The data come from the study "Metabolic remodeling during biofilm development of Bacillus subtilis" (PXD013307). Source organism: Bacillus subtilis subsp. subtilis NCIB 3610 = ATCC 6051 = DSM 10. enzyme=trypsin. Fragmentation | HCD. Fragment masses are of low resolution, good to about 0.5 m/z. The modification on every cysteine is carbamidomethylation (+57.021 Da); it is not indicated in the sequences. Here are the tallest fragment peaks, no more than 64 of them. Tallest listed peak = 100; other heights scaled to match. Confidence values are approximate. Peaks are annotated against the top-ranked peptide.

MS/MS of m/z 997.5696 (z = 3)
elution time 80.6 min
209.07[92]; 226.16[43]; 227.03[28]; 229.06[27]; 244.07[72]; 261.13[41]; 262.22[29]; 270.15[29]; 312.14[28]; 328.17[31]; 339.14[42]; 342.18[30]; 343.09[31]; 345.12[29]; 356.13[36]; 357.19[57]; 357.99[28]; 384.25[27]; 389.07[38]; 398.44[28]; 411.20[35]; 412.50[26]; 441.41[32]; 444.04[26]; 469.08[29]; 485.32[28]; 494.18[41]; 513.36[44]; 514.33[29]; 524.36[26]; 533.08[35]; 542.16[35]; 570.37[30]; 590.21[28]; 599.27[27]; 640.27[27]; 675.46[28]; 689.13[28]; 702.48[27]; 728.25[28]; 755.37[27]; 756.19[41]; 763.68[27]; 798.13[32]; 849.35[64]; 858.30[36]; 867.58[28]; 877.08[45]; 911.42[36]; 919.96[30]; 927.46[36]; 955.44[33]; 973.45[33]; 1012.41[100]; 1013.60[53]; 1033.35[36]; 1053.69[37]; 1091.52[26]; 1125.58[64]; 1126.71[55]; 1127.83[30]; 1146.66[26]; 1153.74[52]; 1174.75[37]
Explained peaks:
| m/z | ion |
|---|---|
| 494.18 | y4 |
| 728.25 | y6 |
| 955.44 | y9 |
| 1012.41 | y10 |
| 1125.58 | y11 |
| 244.07 | b2 |
| 357.19 | b3 |
| 513.36 | b5 |
| 755.37 | b7 |
| 763.68 | b14²⁺ |
| 877.08 | b16²⁺ |
| 229.06 | y2-NH3 |
| 640.27 | y5-NH3 |
| 339.14 | b3-H2O |
| 1013.60 | y10 M+1 |
| 1126.71 | y11 M+1 |
Top candidate: DKIGVIESLLDKVDNLIIGGGLAYTFVK (0.90)
PTMs: none
Calculated monoisotopic mass: 2989.6740 Da
Precursor mass error: +4.3 ppm
Explained intensity: 31%
Bond coverage: 11 of 27
Protein match: Phosphoglycerate kinase (pgk, P40924)
Residues: 200-227
Protein's organism: Bacillus subtilis